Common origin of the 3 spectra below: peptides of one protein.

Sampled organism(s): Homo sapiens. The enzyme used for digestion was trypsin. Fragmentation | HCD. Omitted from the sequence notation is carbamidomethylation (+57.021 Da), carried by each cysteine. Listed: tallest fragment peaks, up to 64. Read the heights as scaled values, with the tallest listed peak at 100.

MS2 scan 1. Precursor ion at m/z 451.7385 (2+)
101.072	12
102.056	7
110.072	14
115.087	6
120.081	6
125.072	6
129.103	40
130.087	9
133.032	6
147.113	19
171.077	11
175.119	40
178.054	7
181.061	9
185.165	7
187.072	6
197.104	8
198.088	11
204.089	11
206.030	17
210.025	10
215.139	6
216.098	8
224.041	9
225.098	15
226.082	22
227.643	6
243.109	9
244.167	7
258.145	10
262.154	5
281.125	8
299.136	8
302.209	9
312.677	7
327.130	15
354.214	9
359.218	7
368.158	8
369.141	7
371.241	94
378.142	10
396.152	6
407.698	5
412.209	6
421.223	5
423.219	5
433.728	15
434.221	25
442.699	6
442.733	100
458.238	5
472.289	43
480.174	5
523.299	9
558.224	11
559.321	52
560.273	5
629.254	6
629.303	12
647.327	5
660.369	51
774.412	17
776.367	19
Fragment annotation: {"a1": 101.072, "y1": 175.119, "int NT-H2O": 198.088, "int NT": 216.098, "b2-H2O": 225.098, "b2-NH3": 226.082, "y4-H2O++": 227.643, "b2": 243.109, "b3-NH3": 327.130, "y3-NH3": 354.214, "y3": 371.241, "parent-H2O++": 442.733, "y4": 472.289, "y5": 559.321, "y6": 660.369, "y7": 774.412}
Likeliest peptide: QNTSTPVR (confidence 0.99)

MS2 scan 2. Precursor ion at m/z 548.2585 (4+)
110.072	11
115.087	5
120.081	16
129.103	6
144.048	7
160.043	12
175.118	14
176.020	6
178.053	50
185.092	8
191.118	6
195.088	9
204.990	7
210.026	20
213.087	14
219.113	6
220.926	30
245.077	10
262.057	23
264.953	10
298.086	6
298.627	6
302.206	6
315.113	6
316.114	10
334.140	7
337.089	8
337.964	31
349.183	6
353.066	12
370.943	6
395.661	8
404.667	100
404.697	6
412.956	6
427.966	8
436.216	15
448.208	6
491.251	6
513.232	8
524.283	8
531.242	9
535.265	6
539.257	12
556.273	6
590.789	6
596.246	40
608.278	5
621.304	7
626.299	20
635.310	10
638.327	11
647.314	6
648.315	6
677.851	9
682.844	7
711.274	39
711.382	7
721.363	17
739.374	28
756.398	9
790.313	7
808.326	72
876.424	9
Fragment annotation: {"immonium H": 110.072, "y1": 175.118, "int PD-CO": 185.092, "b2": 195.088, "int PD": 213.087, "int DE": 245.077, "y5++": 298.627, "int DEA": 316.114, "y3": 349.183, "y7-H2O++": 395.661, "y7++": 404.667, "y4": 436.216, "y10-H2O++": 531.242, "b6": 539.257, "b11++": 556.273, "y5": 596.246, "b7-H2O": 608.278, "b13++": 635.310, "b14-H2O++": 682.844, "y6": 711.274, "a8": 711.382, "b8-H2O": 721.363, "b8": 739.374, "y7-H2O": 790.313, "y7": 808.326}
Likeliest peptide: HGSLGSSIKDEASLPDCSSSR (confidence 0.99)

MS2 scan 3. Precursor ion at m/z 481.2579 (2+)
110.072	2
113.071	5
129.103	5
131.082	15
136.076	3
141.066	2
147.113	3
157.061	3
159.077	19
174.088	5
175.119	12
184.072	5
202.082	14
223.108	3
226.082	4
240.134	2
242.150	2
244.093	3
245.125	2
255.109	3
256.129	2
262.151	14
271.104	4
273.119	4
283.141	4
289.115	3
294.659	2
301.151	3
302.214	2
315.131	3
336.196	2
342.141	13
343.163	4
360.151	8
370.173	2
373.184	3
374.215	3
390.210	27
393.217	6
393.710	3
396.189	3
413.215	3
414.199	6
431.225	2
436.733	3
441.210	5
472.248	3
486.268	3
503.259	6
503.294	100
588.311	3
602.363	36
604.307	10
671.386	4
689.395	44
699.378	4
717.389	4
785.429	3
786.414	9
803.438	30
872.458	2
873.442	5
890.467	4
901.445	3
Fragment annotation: {"a2": 131.082, "b2-H2O": 141.066, "b2": 159.077, "int SN-CO": 174.088, "y1": 175.119, "int SN-H2O": 184.072, "int SN": 202.082, "int LQ": 242.150, "a3": 245.125, "b3-H2O": 255.109, "y2": 262.151, "int SNS-H2O": 271.104, "b3": 273.119, "int NSV-H2O": 283.141, "int SNS": 289.115, "int NSV": 301.151, "y6-H2O++": 336.196, "b4-H2O": 342.141, "b4": 360.151, "y3-NH3": 373.184, "y3": 390.210, "y7-H2O++": 393.217, "y7-NH3++": 393.710, "y8-H2O++": 436.733, "b5-H2O": 441.210, "parent-H2O++": 472.248, "y4-NH3": 486.268, "y4": 503.294, "y5": 602.363, "y6-H2O": 671.386, "y6": 689.395, "y7-H2O": 785.429, "y7-NH3": 786.414, "y7": 803.438, "y8-H2O": 872.458, "y8-NH3": 873.442, "y8": 890.467}
Likeliest peptide: ASNSVLQSR (confidence 0.99)

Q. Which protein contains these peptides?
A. Myocardin-related transcription factor B (MRTFB, Q9ULH7).

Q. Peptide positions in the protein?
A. QNTSTPVR (373-380), HGSLGSSIKDEASLPDCSSSR (620-640), ASNSVLQSR (820-828).

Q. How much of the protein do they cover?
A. 3%, that is 38 of 1088 residues.